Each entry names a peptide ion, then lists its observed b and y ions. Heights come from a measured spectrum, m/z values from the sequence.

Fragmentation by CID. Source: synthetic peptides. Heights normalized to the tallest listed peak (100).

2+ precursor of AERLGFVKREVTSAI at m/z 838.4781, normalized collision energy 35
290.171  1 = y3
357.188  10 = b3
387.219  1 = b7^2
391.219  1 = y4
452.267  1 = y8^2
470.272  4 = b4
490.287  2 = y5
527.294  3 = b5
529.317  9 = b9^2
575.335  2 = y10^2
593.838  19 = b10^2
619.330  1 = y6
643.372  10 = b11^2
660.388  2 = y12^2
674.362  6 = b6
693.896  4 = b12^2
737.412  7 = b13^2
738.438  100 = y13^2
772.931  25 = b14^2
775.431  19 = y7
901.525  12 = b8
903.526  9 = y8
1002.594  6 = y9
1057.626  4 = b9
1149.663  3 = y10
1186.669  1 = b10
1206.684  21 = y11
1319.768  21 = y12
1473.817  1 = b13

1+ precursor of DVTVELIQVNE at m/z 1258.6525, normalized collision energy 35
361.172  1 = y3
415.219  1 = b4
489.230  2 = y4
544.261  2 = b5
602.314  2 = y5
657.345  13 = b6
715.398  2 = y6
770.429  31 = b7
844.441  3 = y7
898.488  18 = b8
943.509  1 = y8
997.556  100 = b9
1044.557  1 = y9
1111.599  11 = b10
1143.626  1 = y10

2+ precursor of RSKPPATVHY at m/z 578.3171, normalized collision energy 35
182.081  1 = y1
244.140  1 = b2
319.140  22 = y2
319.193  22 = b6^2
369.716  1 = b7^2
372.235  5 = b3
392.703  1 = y7^2
418.208  3 = y3
419.251  1 = b8^2
456.751  5 = y8^2
487.780  100 = b9^2
500.267  1 = y9^2
519.256  3 = y4
566.341  1 = b5
590.293  1 = y5
637.378  3 = b6
687.346  1 = y6
738.426  3 = b7
784.399  6 = y7
837.494  30 = b8
912.494  1 = y8
974.553  1 = b9
999.526  2 = y9

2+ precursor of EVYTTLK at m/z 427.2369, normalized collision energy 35
147.113  7 = y1
229.118  6 = b2
231.650  1 = y4^2
260.197  22 = y2
313.181  79 = y5^2
361.245  86 = y3
392.182  4 = b3
462.292  100 = y4
493.229  1 = b4
625.356  81 = y5
707.361  2 = b6
724.424  1 = y6

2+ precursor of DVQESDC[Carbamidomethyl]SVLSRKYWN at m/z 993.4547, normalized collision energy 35
319.140  2 = y2
343.161  6 = b3
472.204  11 = b4
482.203  3 = y3
533.296  1 = y8^2
559.236  5 = b5
610.298  7 = y4
656.827  15 = y10^2
674.263  10 = b6
688.809  2 = b12^2
714.340  4 = y11^2
752.857  7 = b13^2
757.856  19 = y12^2
766.399  12 = y5
822.378  13 = y13^2
834.388  100 = b14^2
853.432  30 = y6
886.407  14 = y14^2
921.325  8 = b8
927.428  97 = b15^2
935.941  83 = y15^2
966.516  31 = y7
1020.394  10 = b9
1065.584  9 = y8
1133.478  10 = b10
1152.616  14 = y9
1220.510  3 = b11
1312.647  39 = y10
1376.611  19 = b12
1427.674  7 = y11
1504.706  20 = b13
1514.706  10 = y12
1643.748  5 = y13
1667.769  4 = b14
1771.807  1 = y14
1853.849  1 = b15

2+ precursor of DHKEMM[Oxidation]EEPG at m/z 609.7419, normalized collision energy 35
173.092  10 = y2
253.093  8 = b2
302.135  4 = y3
321.139  1 = b5^2
381.188  3 = b3
394.657  1 = b6^2
431.177  2 = y4
459.178  2 = b7^2
483.699  2 = y8^2
510.231  6 = b4
523.700  28 = b8^2
552.228  32 = y9^2
572.226  40 = b9^2
578.213  35 = y5
641.271  1 = b5
709.253  1 = y6
788.307  6 = b6
838.296  3 = y7
917.349  18 = b7
966.391  11 = y8
1046.392  100 = b8
1103.450  1 = y9

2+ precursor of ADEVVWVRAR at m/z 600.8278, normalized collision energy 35
175.119  1 = y1
187.071  2 = b2
246.156  2 = y2
316.114  5 = b3
344.206  4 = y5^2
393.740  3 = y6^2
402.257  1 = y3
415.182  5 = b4
443.275  21 = y7^2
478.253  1 = b8^2
501.326  3 = y4
507.796  100 = y8^2
514.251  2 = b5
565.309  2 = y9^2
687.405  6 = y5
700.330  1 = b6
786.473  3 = y6
799.398  1 = b7
885.542  1 = y7
955.500  2 = b8
1014.584  1 = y8
1026.537  4 = b9
1129.611  1 = y9

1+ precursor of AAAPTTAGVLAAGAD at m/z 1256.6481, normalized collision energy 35
404.178  1 = y5
412.219  2 = b5
513.267  2 = b6
517.262  1 = y6
584.304  3 = b7
616.330  1 = y7
641.325  3 = b8
673.352  6 = y8
740.394  20 = b9
744.389  4 = y9
845.436  3 = y10
853.478  49 = b10
924.515  73 = b11
946.484  1 = y11
995.552  84 = b12
1043.537  41 = y12
1052.573  59 = b13
1114.574  21 = y13
1123.611  100 = b14
1185.611  1 = y14

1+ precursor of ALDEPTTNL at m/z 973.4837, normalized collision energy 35
300.155  1 = b3
347.193  2 = y3
429.198  3 = b4
448.240  1 = y4
526.251  7 = b5
545.293  100 = y5
627.298  7 = b6
674.336  9 = y6
728.346  23 = b7
789.362  9 = y7
842.389  28 = b8
902.447  3 = y8

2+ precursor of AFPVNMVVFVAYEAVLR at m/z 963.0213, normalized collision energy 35
288.203  7 = y2
316.166  2 = b3
387.271  8 = y3
415.234  2 = b4
458.309  10 = y4
529.277  10 = b5
534.298  5 = y9^2
587.351  13 = y5
633.366  5 = y11^2
660.317  18 = b6
750.414  43 = y6
759.386  21 = b7
805.442  10 = y14^2
821.452  59 = y7
853.969  100 = y15^2
858.454  23 = b8
920.520  46 = y8
927.503  14 = y16^2
1005.523  7 = b9
1067.588  54 = y9
1104.591  13 = b10
1166.657  39 = y10
1175.628  16 = b11
1265.725  25 = y11
1338.692  8 = b12
1396.766  4 = y12
1467.734  5 = b13
1510.809  7 = y13
1538.771  1 = b14
1609.877  2 = y14
1637.840  6 = b15
1706.930  1 = y15

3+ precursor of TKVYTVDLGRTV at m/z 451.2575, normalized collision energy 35
165.113  1 = b3^2
188.121  1 = y3^2
219.134  1 = y2
230.150  8 = b2
273.174  17 = y5^2
297.168  2 = b5^2
329.218  3 = b3
330.687  42 = y6^2
346.703  17 = b6^2
375.235  5 = y3
380.222  7 = y7^2
404.216  25 = b7^2
430.745  6 = y8^2
432.257  100 = y4
460.758  16 = b8^2
489.269  2 = b9^2
492.282  5 = b4
512.277  2 = y9^2
545.341  19 = y5
561.811  6 = y10^2
567.319  3 = b10^2
593.329  12 = b5
617.843  4 = b11^2
625.859  1 = y11^2
660.367  40 = y6
692.398  26 = b6
759.436  1 = y7
807.425  15 = b7
860.484  1 = y8
1023.547  1 = y9
1122.615  1 = y10

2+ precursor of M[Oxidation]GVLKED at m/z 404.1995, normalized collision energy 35
134.045  5 = y1
205.064  26 = b2
263.087  4 = y2
273.159  1 = b5^2
302.171  2 = y5^2
304.133  68 = b3
330.682  1 = y6^2
337.681  8 = b6^2
391.182  25 = y3
417.217  7 = b4
504.266  100 = y4
545.312  5 = b5
603.335  13 = y5
660.356  11 = y6
674.354  10 = b6

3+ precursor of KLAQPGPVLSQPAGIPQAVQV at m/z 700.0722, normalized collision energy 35
221.145  1 = b4^2
242.186  2 = b2
246.145  7 = y2
298.182  2 = b6^2
313.223  3 = b3
345.213  3 = y3
346.708  1 = b7^2
396.242  3 = b8^2
416.250  2 = y4
441.282  8 = b4
496.300  5 = b10^2
538.335  5 = b5
544.309  8 = y5
560.330  24 = b11^2
595.356  7 = b6
641.362  59 = y6
644.375  18 = b13^2
672.885  38 = b14^2
729.427  30 = b15^2
754.446  5 = y7
777.954  4 = b16^2
791.477  8 = b8
811.467  7 = y8
841.983  15 = b17^2
877.502  33 = b18^2
882.504  4 = y9
904.561  6 = b9
927.036  100 = b19^2
979.557  9 = y10
991.065  16 = b20^2
991.594  31 = b10
1107.616  3 = y11
1119.652  8 = b11
1194.648  3 = y12
1216.705  1 = b12
1287.742  1 = b13
1307.732  1 = y13
1344.763  1 = b14
1406.800  1 = y14
1457.848  1 = b15
1503.853  1 = y15

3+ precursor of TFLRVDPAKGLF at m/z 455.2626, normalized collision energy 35
166.086  2 = y1
249.123  17 = b2
259.658  1 = b4^2
268.166  1 = y5^2
279.170  1 = y2
309.192  1 = b5^2
316.692  11 = y6^2
336.192  1 = y3
362.207  1 = b3
366.706  13 = b6^2
374.205  2 = y7^2
415.232  1 = b7^2
423.740  1 = y8^2
450.751  1 = b8^2
464.287  1 = y4
501.790  6 = y9^2
514.798  1 = b9^2
518.309  1 = b4
535.324  2 = y5
543.309  1 = b10^2
558.332  100 = y10^2
599.851  5 = b11^2
617.377  1 = b5
632.377  32 = y6
732.404  4 = b6
747.404  1 = y7
829.457  1 = b7
846.472  1 = y8
900.494  1 = b8
1028.589  1 = b9